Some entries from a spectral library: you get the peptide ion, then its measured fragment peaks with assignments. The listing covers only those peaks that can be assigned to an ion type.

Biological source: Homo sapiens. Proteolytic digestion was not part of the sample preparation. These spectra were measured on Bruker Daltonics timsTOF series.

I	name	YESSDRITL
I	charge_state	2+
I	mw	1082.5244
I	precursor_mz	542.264
MZ         height     Annotation
--------------------------------
265.112    880        a2
293.106    316        b2
502.326    282        y4
617.354    339        y5
704.387    1716       y6
738.296    191        b6
773.402    319        y7-H2O
791.418    10000      y7
851.390    565        b7
852.405    115        b7+i
902.451    713        y8-H2O
920.461    3035       y8
934.410    177        b8-H2O
952.428    283        b8
Conf.: near certain, 99%

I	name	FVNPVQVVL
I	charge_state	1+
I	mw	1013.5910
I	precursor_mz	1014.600
MZ         height     Annotation
--------------------------------
325.184    2986       int. PVQ
361.179    2228       b3
424.251    1646       int. PVQV
439.223    1321       int. NPVQ
458.234    1627       b4
523.317    3945       int. PVQVV
529.310    1547       a5
540.280    1696       b5-NH3
557.300    2717       b5
654.414    2014       y6
668.335    954        b6-NH3
685.357    4922       b6
766.425    490        b7-H2O
767.405    2230       b7-NH3
768.469    1901       y7
784.431    10000      b7
865.500    530        b8-H2O
883.490    2322       b8
Conf.: near certain, 99%